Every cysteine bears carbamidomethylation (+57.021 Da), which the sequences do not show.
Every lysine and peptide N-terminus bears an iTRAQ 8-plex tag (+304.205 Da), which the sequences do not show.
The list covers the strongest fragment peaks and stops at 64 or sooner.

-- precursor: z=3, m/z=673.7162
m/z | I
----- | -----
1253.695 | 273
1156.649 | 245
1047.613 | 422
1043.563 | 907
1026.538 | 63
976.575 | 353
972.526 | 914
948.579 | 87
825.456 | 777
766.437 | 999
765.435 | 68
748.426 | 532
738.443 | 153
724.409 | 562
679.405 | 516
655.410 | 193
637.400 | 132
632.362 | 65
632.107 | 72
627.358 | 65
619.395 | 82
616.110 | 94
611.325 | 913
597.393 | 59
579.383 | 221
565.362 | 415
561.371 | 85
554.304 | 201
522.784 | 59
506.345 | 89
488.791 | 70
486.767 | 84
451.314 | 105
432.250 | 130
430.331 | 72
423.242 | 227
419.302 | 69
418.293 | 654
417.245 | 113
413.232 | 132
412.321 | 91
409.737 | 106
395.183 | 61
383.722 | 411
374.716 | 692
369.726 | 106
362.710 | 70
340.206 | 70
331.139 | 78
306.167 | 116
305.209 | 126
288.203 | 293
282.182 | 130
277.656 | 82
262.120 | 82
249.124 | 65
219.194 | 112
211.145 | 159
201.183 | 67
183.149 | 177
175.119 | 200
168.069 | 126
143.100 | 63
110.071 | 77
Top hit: LFNSPLAFTLGHEIR (high, 99%)
Mods: only the fixed ones
Calculated monoisotopic mass: 2018.1256 Da
Explained intensity: 73%
Cleavages seen: 14 of 14
Source protein: FYVE-type domain-containing protein (PTTT1_LOCUS30288, A0A8J9T6C5)
Residues: 207-221
Species: Phaeodactylum tricornutum
Neutral mass: 2018.127 Da
Order taken from the database: none
Assigned peaks: 175.12 is y1, 288.20 is y2, 417.25 is y3, 554.30 is y4, 277.66 is y4^2, 611.33 is y5, 306.17 is y5^2, 724.41 is y6, 362.71 is y6^2, 825.46 is y7, 413.23 is y7^2, 972.53 is y8, 486.77 is y8^2, 1043.56 is y9, 1156.65 is y10, 1253.70 is y11, 627.36 is y11^2, 418.29 is b1, 565.36 is b2, 679.41 is b3, 766.44 is b4, 976.58 is b6, 1047.61 is b7, 1026.54 is y9-NH3, 748.43 is b4-H2O, 738.44 is a4, 948.58 is a6, 183.15 is PL-CO internal, 211.15 is PL internal, 249.12 is FT internal, 262.12 is FN internal, 282.18 is PLA internal, 110.07 is immonium H

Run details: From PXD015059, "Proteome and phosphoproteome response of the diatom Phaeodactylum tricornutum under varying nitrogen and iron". The specimen is from Phaeodactylum tricornutum. The proteins had been digested by trypsin. Measured on LTQ Orbitrap Velos.